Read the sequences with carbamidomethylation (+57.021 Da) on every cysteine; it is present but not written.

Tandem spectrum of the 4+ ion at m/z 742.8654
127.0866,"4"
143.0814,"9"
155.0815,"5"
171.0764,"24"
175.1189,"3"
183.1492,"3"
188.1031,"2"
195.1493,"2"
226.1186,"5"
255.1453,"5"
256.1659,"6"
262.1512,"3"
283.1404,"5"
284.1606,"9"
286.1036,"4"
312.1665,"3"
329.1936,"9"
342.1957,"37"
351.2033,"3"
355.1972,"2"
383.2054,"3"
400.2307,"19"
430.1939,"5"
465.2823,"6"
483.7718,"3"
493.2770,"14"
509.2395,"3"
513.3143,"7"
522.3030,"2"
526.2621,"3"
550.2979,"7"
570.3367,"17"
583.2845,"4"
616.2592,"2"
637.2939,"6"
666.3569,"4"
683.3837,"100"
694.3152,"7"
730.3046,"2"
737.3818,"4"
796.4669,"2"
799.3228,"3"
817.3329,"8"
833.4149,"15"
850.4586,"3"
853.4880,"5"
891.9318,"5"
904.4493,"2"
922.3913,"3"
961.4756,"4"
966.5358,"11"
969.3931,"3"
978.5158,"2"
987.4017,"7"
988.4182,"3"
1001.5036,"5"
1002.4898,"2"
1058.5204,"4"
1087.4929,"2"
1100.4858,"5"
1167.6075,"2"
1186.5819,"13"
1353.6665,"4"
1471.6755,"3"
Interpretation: unknown
Observed mass: 2967.432 Da

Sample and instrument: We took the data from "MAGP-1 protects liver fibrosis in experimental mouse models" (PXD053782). The specimen is from Mus musculus. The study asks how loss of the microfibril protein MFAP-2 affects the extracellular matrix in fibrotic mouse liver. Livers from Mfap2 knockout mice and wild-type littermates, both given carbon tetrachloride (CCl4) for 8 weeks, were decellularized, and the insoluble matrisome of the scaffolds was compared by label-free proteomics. Sample details: material: liver extracellular matrix scaffold; genotype: wild type (Mfap2+/+ littermate); treatment: carbon tetrachloride (CCl4) injection; time: 8 weeks of CCl4; extract: decellularized insoluble matrix, in-solution digest. The proteins were cleaved with trypsin. Acquisition details: instrument LTQ Orbitrap Elite, fragmentation HCD.